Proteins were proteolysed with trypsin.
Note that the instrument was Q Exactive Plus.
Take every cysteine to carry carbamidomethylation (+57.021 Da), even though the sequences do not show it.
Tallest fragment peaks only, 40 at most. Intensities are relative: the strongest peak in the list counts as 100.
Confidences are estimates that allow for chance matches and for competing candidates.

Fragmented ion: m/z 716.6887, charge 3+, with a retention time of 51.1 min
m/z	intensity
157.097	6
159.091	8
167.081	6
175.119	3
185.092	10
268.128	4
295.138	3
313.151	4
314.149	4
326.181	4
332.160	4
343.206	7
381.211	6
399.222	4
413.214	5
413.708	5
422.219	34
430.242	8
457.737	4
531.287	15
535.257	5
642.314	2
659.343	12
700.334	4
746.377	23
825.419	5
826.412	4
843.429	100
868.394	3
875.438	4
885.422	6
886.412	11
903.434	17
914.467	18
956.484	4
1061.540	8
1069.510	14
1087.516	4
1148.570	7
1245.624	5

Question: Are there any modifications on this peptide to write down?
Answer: No.

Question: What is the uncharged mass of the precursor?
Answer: M = (m/z − 1.00728) × 3 = 2147.044 Da.

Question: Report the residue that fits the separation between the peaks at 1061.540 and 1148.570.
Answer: With a residue mass of 87.032, serine (S) matches the gap of 87.030.

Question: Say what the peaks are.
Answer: 157.097 a2, 159.091 immonium W, 167.081 b2-H2O, 175.119 y1, 185.092 b2, 268.128 b3-H2O, 295.138 PSQ-H2O internal, 313.151 PSQ internal, 314.149 PSF-H2O internal, 326.181 y3-NH3, 332.160 PSF internal, 343.206 y3, 381.211 b4-H2O, 399.222 b4, 413.214 y4-NH3, 413.708 y8-NH3++, 422.219 y8++, 430.242 y4, 457.737 y9++, 531.287 y5, 642.314 y6-NH3, 659.343 y6, 700.334 b7-NH3, 746.377 y7, 825.419 y8-H2O, 826.412 y8-NH3, 843.429 y8, 875.438 a8, 885.422 b8-H2O, 886.412 b8-NH3, 903.434 b8, 914.467 y9, 1061.540 y10, 1069.510 b10-H2O, 1087.516 b10, 1148.570 y11, 1245.624 y12

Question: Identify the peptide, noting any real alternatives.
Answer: SPTIFGNWPSFAPSQTSPAR
Posterior probability: 0.99

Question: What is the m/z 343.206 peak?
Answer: m/z 343.206 is y3: the last 3 residues (PAR), charge 1+.

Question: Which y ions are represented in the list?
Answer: y1, y3, y4, y5, y6, y7, y8, y9, y10, y11 and y12.

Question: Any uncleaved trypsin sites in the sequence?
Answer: No missed cleavages.